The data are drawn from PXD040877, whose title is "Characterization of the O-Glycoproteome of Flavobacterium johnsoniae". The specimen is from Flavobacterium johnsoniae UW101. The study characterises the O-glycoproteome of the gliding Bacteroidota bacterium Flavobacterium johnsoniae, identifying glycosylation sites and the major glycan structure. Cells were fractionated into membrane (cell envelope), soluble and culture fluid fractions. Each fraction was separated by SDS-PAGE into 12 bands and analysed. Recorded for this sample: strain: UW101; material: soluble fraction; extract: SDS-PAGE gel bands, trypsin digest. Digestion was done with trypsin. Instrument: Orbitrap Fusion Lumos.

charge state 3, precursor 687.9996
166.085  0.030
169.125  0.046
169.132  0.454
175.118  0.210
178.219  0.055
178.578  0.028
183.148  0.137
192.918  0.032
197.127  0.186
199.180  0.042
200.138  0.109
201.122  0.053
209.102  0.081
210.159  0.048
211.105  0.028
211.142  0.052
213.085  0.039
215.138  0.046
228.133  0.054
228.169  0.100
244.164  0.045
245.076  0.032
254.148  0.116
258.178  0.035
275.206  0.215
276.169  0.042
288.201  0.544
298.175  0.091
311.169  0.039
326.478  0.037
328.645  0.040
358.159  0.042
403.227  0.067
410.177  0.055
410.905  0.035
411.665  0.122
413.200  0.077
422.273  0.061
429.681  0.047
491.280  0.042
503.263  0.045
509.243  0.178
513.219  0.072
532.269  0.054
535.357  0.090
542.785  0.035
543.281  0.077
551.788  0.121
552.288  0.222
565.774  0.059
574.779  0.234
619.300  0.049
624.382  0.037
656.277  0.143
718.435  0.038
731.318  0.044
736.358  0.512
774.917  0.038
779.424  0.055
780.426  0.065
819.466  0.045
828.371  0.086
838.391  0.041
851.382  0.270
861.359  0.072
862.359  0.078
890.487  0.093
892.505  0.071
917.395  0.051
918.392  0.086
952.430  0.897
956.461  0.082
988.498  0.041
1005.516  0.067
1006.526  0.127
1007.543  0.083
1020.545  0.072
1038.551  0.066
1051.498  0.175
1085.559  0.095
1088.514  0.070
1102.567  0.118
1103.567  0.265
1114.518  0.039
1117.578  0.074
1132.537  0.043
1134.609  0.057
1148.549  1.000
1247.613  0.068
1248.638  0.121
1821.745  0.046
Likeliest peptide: HASNVM(ox)NSAQNIEDIFKK (prob. 90%)
PTMs: oxidation on M6
Elemental formula: C87H140N26O30S
Calculated monoisotopic mass: 2060.9949 Da
Error: -8.7 ppm
Explained intensity: 11%
Cleavages seen: 10 of 17
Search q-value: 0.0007
Measured neutral mass: 2060.977 Da
Order taken from the database: H1-A2, S3-N4, N7-A9, Q10-N11, E13-D14
Labelled peaks:
  275.206 y2
  509.243 b5
  656.277 b6
  535.357 y4
  209.102 b2
  1117.578 y9-NH3
  892.505 y7
  422.273 y3
  1134.609 y9
  779.424 y6
  410.177 b4
  328.645 b6^2
  258.178 y2-NH3